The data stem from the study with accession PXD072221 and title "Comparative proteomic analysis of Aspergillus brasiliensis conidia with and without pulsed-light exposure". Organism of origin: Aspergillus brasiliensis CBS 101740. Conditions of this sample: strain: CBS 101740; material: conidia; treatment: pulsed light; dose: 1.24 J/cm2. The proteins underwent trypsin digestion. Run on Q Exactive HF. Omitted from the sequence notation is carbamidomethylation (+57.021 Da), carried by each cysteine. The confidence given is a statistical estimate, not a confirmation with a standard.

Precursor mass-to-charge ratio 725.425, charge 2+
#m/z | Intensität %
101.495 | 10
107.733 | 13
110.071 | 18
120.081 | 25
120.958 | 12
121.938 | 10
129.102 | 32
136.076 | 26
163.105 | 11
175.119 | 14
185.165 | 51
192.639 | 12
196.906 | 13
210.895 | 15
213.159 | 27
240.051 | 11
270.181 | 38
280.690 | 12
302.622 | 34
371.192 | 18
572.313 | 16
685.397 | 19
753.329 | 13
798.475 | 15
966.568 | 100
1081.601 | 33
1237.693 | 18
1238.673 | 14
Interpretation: IVGVDPALITPAGAR [almost certain]
PTMs: none
Elemental formula: C65H112N18O19
Monoisotopic mass: 1448.8351 Da
Cleavages seen: 8 of 14
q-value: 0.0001
Protein match: Probable Xaa-Pro aminopeptidase P (ASPBRDRAFT_57915, A0A1L9UA78)
Protein positions: 111-125
Measured neutral mass: 1448.835 Da
Order taken from the database: I1-V2, P6-A7, T10-A14
Fragment matches: y1 175.119 | a2 185.165 | b2 213.159 | b3 270.181 | internal VGVD 371.192 | y6 572.313 | y7 685.397 | y8 798.475 | y10 966.568 | y11 1081.601 | y13 1237.693